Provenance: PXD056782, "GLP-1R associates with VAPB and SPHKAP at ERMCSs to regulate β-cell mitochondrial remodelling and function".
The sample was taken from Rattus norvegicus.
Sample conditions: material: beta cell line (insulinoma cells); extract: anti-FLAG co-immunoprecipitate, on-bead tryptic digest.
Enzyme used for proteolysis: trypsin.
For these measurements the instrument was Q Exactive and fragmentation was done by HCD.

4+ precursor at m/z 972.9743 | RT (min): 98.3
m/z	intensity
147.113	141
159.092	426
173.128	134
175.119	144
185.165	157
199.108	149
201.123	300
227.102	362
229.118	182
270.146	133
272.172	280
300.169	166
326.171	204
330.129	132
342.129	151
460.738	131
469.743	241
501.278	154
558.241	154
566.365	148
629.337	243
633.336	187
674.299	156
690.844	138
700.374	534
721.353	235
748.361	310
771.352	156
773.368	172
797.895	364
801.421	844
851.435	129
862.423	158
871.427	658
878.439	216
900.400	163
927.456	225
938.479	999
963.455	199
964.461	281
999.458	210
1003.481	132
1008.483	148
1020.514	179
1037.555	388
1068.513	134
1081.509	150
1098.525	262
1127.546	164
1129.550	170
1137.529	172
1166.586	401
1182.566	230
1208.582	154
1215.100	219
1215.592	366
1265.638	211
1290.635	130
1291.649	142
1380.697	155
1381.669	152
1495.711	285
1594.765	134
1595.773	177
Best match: VTCVVVDISKDDPEVQFSWFVDDVEVHTAQTQPR (prob. 99%)
PTMs: none
Elemental formula: C172H262N44O57S
Calculated mass: 3887.8676 Da
Bond coverage: 17 of 33
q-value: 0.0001
Neutral mass: 3887.868 Da
Order taken from the database: V1-T2, C3-Q16, F17-S18, T31-Q32
Interpreted peaks: 159.09 immonium W | 173.13 a2 | 175.12 y1 | 199.11 int PE-CO | 201.12 b2 | 227.10 int PE | 229.12 int DI | 272.17 y2 | 326.17 int PEV | 330.13 int VDD | 342.13 int DPE | 460.74 y8-H2O++ | 469.74 y8++ | 501.28 y4 | 629.34 y5 | 633.34 y11++ | 690.84 y12++ | 700.37 y6 | 721.35 y18+++ | 748.36 y13++ | 797.90 y14++ | 801.42 y7 | 862.42 y15-H2O++ | 871.43 y15++ | 938.48 y8 | 964.46 y16++ | 999.46 y17-NH3++ | 1020.51 y9-NH3 | 1037.56 y9 | 1081.51 y18++ | 1166.59 y10 | 1380.70 y12 | 1495.71 y13 | 1594.77 y14 | 1595.77 y14 isotope